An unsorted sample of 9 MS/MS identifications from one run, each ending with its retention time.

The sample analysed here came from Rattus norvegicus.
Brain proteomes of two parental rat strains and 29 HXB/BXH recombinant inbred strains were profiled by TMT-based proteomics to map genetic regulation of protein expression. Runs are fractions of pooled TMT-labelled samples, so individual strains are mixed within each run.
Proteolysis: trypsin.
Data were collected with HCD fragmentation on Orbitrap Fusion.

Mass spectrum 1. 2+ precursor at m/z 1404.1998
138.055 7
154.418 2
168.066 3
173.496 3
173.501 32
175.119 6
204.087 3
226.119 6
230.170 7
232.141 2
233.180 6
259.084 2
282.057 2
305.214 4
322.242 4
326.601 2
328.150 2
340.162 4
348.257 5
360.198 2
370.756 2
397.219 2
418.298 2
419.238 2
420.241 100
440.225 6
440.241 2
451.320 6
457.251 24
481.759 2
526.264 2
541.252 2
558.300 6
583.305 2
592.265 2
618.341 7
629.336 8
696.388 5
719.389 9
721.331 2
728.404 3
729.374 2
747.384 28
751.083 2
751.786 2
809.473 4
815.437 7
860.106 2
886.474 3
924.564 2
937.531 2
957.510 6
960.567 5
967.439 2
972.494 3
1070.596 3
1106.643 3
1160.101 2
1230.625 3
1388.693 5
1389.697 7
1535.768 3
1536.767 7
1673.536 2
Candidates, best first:
  [TMTpro]-DPTEPQNSVFGTC[Carbamidomethyl]LAASVATPGAGR (confidence 0.99)
Fragment ions: {"b_1": 420.241, "b_4": 747.384, "y_5": 457.251, "a_4": 719.389, "y_7": 629.336, "y_9": 815.437, "y_15 M+1": 1389.697, "b_3": 618.341, "y_5-NH3": 440.225, "internal PQ": 226.119, "y_6": 558.300, "y_11": 957.510, "y_1": 175.119, "y_15": 1388.693, "whole tag": 305.214, "internal PQN": 340.162, "y_8": 728.404, "y_12": 1070.596, "y_10": 886.474, "b_6": 972.494, "y_13": 1230.625, "y_16": 1535.768, "y_4": 360.198, "y_2": 232.141, "b_4-H2O": 729.374, "internal PTE": 328.150, "internal PQNSV": 526.264}
Recorded at 77.6 min

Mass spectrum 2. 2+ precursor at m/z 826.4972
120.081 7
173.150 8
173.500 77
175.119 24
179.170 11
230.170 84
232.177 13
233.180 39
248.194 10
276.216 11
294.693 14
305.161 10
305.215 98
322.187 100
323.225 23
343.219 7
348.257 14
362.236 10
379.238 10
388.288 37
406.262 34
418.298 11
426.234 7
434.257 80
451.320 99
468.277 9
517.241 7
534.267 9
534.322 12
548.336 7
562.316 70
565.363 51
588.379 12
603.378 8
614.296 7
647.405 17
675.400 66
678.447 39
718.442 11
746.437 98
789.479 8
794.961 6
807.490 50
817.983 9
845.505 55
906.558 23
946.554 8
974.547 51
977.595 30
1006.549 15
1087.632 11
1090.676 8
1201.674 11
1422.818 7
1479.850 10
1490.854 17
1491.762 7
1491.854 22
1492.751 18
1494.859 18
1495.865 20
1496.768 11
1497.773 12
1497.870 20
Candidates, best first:
  [TMTpro]-EQLAVELNK[TMTpro] (confidence 0.99)
Fragment ions: {"y_1": 451.320, "whole tag": 305.215, "b_4": 746.437, "b_1": 434.257, "b_2": 562.316, "b_3": 675.400, "b_5": 845.505, "b_6": 974.547, "y_2": 565.363, "y_4": 807.490, "y_3": 678.447, "a_1": 406.262, "y_6": 977.595, "y_5": 906.558, "a_3": 647.405, "a_2": 534.322, "a_4": 718.442, "b_7": 1087.632, "b_8": 1201.674, "parent-NH3^2": 817.983, "y_4-H2O": 789.479, "y_7": 1090.676, "a_6": 946.554, "y_2-NH3": 548.336}
Recorded at 60.0 min

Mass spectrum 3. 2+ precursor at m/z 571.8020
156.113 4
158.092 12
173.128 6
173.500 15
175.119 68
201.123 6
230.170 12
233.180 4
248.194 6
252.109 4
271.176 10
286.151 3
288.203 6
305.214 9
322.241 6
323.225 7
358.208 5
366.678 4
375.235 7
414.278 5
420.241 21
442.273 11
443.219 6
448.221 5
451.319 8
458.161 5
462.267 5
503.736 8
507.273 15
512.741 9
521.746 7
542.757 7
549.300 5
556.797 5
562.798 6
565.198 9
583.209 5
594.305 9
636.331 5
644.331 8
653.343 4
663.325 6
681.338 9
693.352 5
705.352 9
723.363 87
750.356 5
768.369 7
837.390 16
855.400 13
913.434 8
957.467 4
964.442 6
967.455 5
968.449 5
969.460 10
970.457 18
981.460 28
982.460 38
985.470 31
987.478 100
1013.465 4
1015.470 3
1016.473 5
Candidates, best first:
  [TMTpro]-DSSSSSLR (confidence 0.99)
Fragment ions: {"y_7": 723.363, "y_1": 175.119, "b_1": 420.241, "b_6-H2O": 837.390, "b_2": 507.273, "b_6": 855.400, "y_1-NH3": 158.092, "y_2-NH3": 271.176, "b_4": 681.338, "b_3": 594.305, "y_7-H2O": 705.352, "whole tag": 305.214, "b_5": 768.369, "y_3": 375.235, "parent-H2O^2": 562.798, "b_4-H2O": 663.325, "internal SL-CO": 173.128, "y_2": 288.203, "internal SL": 201.123, "b_5-H2O": 750.356, "y_3-NH3": 358.208, "y_6": 636.331, "y_5": 549.300, "y_4": 462.267, "a_4": 653.343}
Recorded at 12.6 min

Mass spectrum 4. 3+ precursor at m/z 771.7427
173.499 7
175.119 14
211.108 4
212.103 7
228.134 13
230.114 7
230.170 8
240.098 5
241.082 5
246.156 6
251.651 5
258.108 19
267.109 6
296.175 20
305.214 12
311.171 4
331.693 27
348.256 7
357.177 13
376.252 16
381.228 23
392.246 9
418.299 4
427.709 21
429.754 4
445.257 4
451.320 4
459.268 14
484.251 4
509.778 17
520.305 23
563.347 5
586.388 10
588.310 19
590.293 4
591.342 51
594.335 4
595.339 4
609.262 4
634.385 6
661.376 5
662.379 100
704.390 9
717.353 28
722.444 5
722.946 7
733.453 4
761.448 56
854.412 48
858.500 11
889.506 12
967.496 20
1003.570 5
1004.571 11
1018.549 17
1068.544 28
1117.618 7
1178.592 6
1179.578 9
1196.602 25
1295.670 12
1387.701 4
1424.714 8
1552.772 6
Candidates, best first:
  [TMTpro]-SQAAVQEVQTIHEENVAR (confidence 0.99)
Fragment ions: {"b_4": 662.379, "b_5": 761.448, "b_3": 591.342, "y_7": 854.412, "y_6": 717.353, "y_9": 1068.544, "y_10": 1196.602, "b_2": 520.305, "y_7^2": 427.709, "y_8": 967.496, "internal QE": 258.108, "y_5": 588.310, "b_7": 1018.549, "y_4": 459.268, "y_1": 175.119, "internal VQ": 228.134, "internal VQE": 357.177, "b_6": 889.506, "whole tag": 305.214, "y_11": 1295.670, "b_1": 392.246, "y_10-NH3": 1179.578, "y_12": 1424.714, "internal QT": 230.114, "internal QT-H2O": 212.103, "b_8": 1117.618, "internal HE": 267.109, "y_10-H2O": 1178.592, "y_13": 1552.772, "a_4": 634.385, "y_2": 246.156, "internal QE-H2O": 240.098, "a_3": 563.347, "a_5": 733.453, "y_10-NH3^2": 590.293, "y_8^2": 484.251}
Recorded at 40.3 min

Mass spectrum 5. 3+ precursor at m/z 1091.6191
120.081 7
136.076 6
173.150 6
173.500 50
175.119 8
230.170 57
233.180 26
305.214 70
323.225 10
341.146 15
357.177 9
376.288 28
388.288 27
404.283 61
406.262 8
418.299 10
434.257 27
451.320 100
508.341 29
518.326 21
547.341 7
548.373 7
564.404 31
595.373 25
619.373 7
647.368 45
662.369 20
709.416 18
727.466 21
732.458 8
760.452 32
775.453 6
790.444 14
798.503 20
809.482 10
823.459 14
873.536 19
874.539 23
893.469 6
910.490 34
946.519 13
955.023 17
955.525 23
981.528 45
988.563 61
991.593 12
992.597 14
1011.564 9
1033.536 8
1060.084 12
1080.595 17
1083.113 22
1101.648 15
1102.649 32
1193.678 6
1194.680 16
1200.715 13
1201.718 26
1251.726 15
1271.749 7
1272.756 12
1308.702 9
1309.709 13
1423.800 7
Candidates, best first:
  [TMTpro]-ELDLEENK[TMTpro]LESLPNEIAYLK[TMTpro] (confidence 0.99)
Fragment ions: {"y_1": 451.320, "whole tag": 305.214, "y_2": 564.404, "b_1": 434.257, "b_11^2 M+1": 955.525, "y_3": 727.466, "y_4": 798.503, "b_3": 662.369, "b_11^2": 955.023, "internal PNE": 341.146, "y_8": 1251.726, "b_8^2": 790.444, "b_11-NH3^2": 946.519, "b_13^2": 1060.084, "b_12^2": 1011.564, "internal NEI": 357.177, "b_6": 1033.536, "a_1": 406.262, "b_2": 547.341, "Imm-Y": 136.076, "b_4": 775.453}
Further peaks fit a co-eluting peptide: [TMTpro]-VNELLDLVASNNSGK[TMTpro]/2 at m/z 1091.12, with y_2 508.341, b_2 518.326, y_3 595.373, b_3 647.368, y_4 709.416, b_4 760.452, y_5 823.459, b_5 873.536, y_6 910.490, y_7 981.528, b_6 988.563, y_8 1080.595, b_7 1101.648, y_9 1193.678, b_8 1200.715, b_9 1271.749, y_10 1308.702
Recorded at 95.4 min

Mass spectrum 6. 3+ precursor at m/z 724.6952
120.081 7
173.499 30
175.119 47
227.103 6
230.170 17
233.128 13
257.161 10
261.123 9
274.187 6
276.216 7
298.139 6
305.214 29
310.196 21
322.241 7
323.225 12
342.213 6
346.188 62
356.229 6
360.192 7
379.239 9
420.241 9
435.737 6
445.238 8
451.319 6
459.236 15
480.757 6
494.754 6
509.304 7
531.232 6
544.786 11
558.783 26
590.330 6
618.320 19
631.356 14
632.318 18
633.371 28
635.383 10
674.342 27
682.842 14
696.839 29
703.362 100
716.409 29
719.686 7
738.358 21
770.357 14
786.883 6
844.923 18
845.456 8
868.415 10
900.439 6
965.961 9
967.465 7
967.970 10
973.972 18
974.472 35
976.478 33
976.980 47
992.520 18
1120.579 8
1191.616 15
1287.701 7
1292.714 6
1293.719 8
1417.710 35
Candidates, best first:
  [TMTpro]-DRDPEAQFEM[Oxidation]PYVVR (confidence 0.99)
Fragment ions: {"parent-CH4SO^3": 703.362, "b_3^2": 346.188, "y_1": 175.119, "y_12-CH4SO": 1417.710, "y_6-CH4SO": 716.409, "b_9^2": 696.839, "whole tag": 305.214, "y_5": 633.371, "b_3-NH3": 674.342, "b_7^2": 558.783, "b_8^2": 632.318, "y_8-CH4SO": 992.520, "b_5^2": 459.236, "y_10-CH4SO": 1191.616, "b_10^2": 770.357, "y_2-NH3": 257.161, "y_14-NH3^2": 868.415, "b_1": 420.241, "y_9-CH4SO": 1120.579, "y_7-CH4SO": 845.456, "internal PYV": 360.192, "Imm-F": 120.081, "internal PEA": 298.139, "b_6^2": 494.754, "b_5-NH3": 900.439, "y_3-NH3": 356.229, "y_2": 274.187}
Recorded at 45.4 min

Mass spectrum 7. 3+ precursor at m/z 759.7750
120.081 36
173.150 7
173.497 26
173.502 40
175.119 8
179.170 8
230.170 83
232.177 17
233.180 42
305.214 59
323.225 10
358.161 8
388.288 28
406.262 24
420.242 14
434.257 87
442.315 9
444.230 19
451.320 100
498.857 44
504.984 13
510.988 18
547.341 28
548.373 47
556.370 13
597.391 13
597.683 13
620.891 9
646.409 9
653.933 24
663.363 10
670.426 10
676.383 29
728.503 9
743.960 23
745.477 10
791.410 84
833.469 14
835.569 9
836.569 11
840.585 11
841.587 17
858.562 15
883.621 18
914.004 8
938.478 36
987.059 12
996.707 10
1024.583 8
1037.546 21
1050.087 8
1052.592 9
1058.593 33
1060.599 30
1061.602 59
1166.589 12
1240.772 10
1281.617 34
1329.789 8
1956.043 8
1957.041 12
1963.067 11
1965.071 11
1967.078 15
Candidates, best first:
  [TMTpro]-ELEDFVEDLK[TMTpro]K[TMTpro] (confidence 0.99)
Fragment ions: {"y_1": 451.320, "b_1": 434.257, "b_4": 791.410, "whole tag": 305.214, "y_3^2": 498.857, "b_5": 938.478, "Imm-F": 120.081, "b_8": 1281.617, "b_3": 676.383, "b_2": 547.341, "a_1": 406.262, "y_7^2": 743.960, "b_6": 1037.546, "y_2": 883.621, "y_4^2": 556.370, "b_7": 1166.589, "y_5": 1240.772, "y_6^2": 670.426, "y_3": 996.707, "y_2^2": 442.315, "y_5^2": 620.891, "internal LED": 358.161, "b_10^2": 914.004}
Recorded at 93.2 min

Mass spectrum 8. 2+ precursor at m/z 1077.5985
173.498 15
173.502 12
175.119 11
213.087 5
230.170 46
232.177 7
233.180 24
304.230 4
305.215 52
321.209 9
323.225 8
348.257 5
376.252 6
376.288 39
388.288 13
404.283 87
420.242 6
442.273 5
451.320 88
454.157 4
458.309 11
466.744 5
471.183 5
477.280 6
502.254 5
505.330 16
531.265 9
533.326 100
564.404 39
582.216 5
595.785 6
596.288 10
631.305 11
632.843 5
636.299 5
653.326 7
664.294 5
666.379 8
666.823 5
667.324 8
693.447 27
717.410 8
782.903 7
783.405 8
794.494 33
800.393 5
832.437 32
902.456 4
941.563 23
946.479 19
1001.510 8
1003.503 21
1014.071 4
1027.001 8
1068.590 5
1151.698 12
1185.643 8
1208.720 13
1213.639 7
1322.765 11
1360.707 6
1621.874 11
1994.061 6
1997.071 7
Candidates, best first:
  [TMTpro]-VEPSDNGPLFTELK[TMTpro] (confidence 0.99)
Fragment ions: {"b_2": 533.326, "y_1": 451.320, "b_1": 404.283, "whole tag": 305.215, "y_2": 564.404, "a_1": 376.288, "y_4": 794.494, "b_5": 832.437, "y_3": 693.447, "y_5": 941.563, "b_7": 1003.503, "b_6": 946.479, "a_2": 505.330, "y_8": 1208.720, "y_7": 1151.698, "y_12": 1621.874, "y_9": 1322.765, "a_9": 1185.643, "b_4": 717.410, "b_9": 1213.639, "b_10": 1360.707, "internal PSDNG": 471.183, "parent-H2O^2": 1068.590}
Recorded at 84.8 min

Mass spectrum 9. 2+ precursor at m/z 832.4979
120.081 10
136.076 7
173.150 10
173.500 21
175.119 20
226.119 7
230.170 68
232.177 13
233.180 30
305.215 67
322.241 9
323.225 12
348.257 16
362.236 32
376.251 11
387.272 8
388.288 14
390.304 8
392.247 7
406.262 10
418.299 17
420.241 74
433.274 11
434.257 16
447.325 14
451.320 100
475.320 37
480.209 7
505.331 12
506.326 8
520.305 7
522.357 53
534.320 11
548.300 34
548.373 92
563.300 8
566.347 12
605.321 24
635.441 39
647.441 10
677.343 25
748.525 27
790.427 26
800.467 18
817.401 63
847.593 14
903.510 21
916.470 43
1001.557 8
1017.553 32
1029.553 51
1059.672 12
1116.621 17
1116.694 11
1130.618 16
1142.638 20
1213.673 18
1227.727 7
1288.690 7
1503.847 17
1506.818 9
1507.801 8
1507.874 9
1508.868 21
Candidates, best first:
  [TMTpro]-DQGPDVLLAK[TMTpro] (confidence 0.99)
Fragment ions: {"y_1": 451.320, "b_1": 420.241, "whole tag": 305.215, "b_5": 817.401, "y_2": 522.357, "b_7": 1029.553, "b_6": 916.470, "y_3": 635.441, "b_2": 548.300, "y_4": 748.525, "b_3": 605.321, "b_8": 1142.638, "b_9": 1213.673, "y_5": 847.593, "y_7": 1059.672, "y_2-NH3": 505.331, "y_8": 1116.694, "a_7": 1001.557, "y_9-NH3": 1227.727, "a_2": 520.305, "a_1": 392.247}
Recorded at 62.1 min